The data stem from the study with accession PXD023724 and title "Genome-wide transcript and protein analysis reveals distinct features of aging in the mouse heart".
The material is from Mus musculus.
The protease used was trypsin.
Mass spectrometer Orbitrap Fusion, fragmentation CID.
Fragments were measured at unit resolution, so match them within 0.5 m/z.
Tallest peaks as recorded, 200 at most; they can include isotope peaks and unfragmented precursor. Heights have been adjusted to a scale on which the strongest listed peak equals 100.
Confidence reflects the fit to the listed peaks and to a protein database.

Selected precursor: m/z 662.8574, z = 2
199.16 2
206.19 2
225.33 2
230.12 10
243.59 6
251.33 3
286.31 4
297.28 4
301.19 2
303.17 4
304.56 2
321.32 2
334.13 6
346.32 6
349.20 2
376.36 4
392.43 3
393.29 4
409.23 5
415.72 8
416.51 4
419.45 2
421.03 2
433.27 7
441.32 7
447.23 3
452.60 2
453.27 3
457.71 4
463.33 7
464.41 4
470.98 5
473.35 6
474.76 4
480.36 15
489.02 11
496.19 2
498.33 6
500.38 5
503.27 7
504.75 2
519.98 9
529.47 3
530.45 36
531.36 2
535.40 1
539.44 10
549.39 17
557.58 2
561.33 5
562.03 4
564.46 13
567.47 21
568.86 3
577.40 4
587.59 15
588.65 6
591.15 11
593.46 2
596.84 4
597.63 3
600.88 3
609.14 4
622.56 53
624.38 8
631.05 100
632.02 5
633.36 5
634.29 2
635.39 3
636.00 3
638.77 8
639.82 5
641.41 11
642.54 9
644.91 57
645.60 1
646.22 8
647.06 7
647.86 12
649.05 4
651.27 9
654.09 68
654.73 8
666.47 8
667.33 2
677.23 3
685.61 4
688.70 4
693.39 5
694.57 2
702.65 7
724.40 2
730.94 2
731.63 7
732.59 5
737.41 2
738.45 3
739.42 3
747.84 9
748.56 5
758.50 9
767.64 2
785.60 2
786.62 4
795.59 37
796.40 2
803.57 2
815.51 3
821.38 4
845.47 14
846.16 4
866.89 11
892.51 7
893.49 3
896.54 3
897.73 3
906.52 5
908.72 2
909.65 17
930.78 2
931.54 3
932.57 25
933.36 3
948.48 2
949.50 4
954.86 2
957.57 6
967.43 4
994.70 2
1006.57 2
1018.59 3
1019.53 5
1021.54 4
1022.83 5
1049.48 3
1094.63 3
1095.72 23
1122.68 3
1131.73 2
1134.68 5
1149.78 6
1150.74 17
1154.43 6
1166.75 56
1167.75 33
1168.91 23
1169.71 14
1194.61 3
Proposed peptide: (+229.16)-YSSVENIQR - near certain, 99%
Chemical formula: C54[13C]4H94N15[15N]O19
Cleavages seen: 7 of 8
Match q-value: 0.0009
Species: Mus musculus
Cleavage: one end was not made by the enzyme
Residues whose order the peaks leave open: I7-Q8
Peak labels: 286.31 [y2-NH3+], 393.29 [b1+], 480.36 [b2+], 530.45 [y4+], 531.36 [y4+ M+1], 539.44 [a3+], 549.39 [b3-H2O+], 567.47 [b3+], 641.41 [y5-H2O+], 654.09 [p-H2O++], 666.47 [b4+], 667.33 [b4+ M+1], 758.50 [y6+], 795.59 [b5+], 796.40 [b5+ M+1], 845.47 [y7+], 892.51 [b6-NH3+], 893.49 [b6-NH3+ M+1], 909.65 [b6+], 932.57 [y8+], 1150.74 [b8+]